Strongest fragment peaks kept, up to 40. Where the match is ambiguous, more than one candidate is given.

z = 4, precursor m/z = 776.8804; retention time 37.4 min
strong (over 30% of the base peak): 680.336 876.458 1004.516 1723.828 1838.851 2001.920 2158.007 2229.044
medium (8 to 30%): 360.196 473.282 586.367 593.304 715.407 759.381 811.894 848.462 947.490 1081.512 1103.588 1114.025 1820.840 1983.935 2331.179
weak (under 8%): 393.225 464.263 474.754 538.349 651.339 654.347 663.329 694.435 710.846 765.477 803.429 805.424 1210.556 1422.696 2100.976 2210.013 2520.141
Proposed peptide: AALHAESPVAGVYDTAEDRDSAYEILQGR
Match confidence: 0.99
Other possibilities: none in contention
Mods: none; Theoretical neutral mass: 3103.4847 Da; Matched intensity: 86%; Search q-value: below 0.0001; Species: Caulobacter vibrioides; Observed mass: 3103.492 Da
Marked peaks:
* 2001.920 = y17
* 1004.516 = b11
* 1838.851 = y16
* 2158.007 = y19
* 876.458 = b9
* 680.336 = b7
* 2229.044 = y20
* 1723.828 = y15
* 1114.025 = b22++
* 1103.588 = b12
* 586.367 = y5
* 473.282 = y4
* 848.462 = a9
* 947.490 = b10
* 715.407 = y6
* 593.304 = b6
* 811.894 = y14++
* 1820.840 = y16-H2O
* 360.196 = y3
* 759.381 = b8-H2O
* 1422.696 = y12
* 2100.976 = y18
* 393.225 = b4
* 464.263 = b5
* 2210.013 = b22-NH3

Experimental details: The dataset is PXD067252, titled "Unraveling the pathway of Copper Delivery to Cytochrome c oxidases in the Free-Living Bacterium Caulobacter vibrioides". This one is from Caulobacter vibrioides NA1000. enzyme=trypsin. Analysis was carried out on timsTOF Pro.